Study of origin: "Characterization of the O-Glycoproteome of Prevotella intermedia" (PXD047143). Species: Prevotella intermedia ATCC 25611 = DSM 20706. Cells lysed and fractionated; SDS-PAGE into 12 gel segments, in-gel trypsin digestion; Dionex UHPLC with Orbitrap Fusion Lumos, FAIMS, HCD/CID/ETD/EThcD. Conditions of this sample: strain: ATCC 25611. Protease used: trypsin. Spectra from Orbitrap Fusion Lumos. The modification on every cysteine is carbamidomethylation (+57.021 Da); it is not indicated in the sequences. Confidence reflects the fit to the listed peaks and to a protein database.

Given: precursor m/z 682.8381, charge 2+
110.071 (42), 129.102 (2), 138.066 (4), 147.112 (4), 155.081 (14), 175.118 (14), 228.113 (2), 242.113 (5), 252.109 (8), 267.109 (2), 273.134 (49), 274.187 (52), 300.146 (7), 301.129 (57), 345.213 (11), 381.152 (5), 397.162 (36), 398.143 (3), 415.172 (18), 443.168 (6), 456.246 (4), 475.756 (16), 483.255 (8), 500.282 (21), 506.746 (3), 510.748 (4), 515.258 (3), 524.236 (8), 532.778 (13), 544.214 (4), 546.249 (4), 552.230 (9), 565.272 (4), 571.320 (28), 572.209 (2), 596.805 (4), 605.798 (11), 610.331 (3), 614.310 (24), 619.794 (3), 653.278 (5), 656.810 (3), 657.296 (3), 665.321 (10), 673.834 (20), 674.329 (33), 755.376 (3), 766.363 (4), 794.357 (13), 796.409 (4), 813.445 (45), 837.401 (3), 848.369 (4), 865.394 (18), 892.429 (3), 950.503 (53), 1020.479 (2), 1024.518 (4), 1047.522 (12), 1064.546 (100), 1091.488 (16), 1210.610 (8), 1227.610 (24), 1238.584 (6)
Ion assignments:
| m/z | ion |
|---|---|
| 175.118 | y(1) +R |
| 274.187 | y(2) +V |
| 500.282 | y(4) +PE |
| 571.320 | y(5) +A |
| 813.445 | y(7) +EI |
| 950.503 | y(8) +H |
| 475.756 | y(8)(2+) |
| 1064.546 | y(9) +N |
| 532.778 | y(9)(2+) |
| 1227.610 | y(10) +Y |
| 614.310 | y(10)(2+) |
| 301.129 | b(2) +HY |
| 415.172 | b(3) +N |
| 552.230 | b(4) +H |
| 794.357 | b(6) +EI |
| 865.394 | b(7) +A |
| 1091.488 | b(9) +PE |
| 546.249 | b(9)(2+) |
| 483.255 | y(4)-17 |
| 1047.522 | y(9)-17 |
| 605.798 | y(10)-17(2+) |
| 397.162 | b(3)-18 |
| 398.143 | b(3)-17 |
| 848.369 | b(7)-17 |
| 273.134 | a(2) |
| 524.236 | a(4) |
| 766.363 | a(6) |
| 837.401 | a(7) |
| 673.834 | precursor-18(2+) |
| 674.329 | precursor-17(2+) |
| 252.109 | internal NH |
| 267.109 | internal HE |
| 381.152 | internal NHE |
| 544.214 | internal YNHE |
| 110.071 | immonium H |
Assignment: HYNHEIAPEVR 0.99
Modified residues: none
Molecular formula: C60H89N19O18
Calculated mass: 1363.6633 Da
Mass error: -1.2 ppm
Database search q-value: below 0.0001
Residues whose order the peaks leave open: E5-I6, P8-E9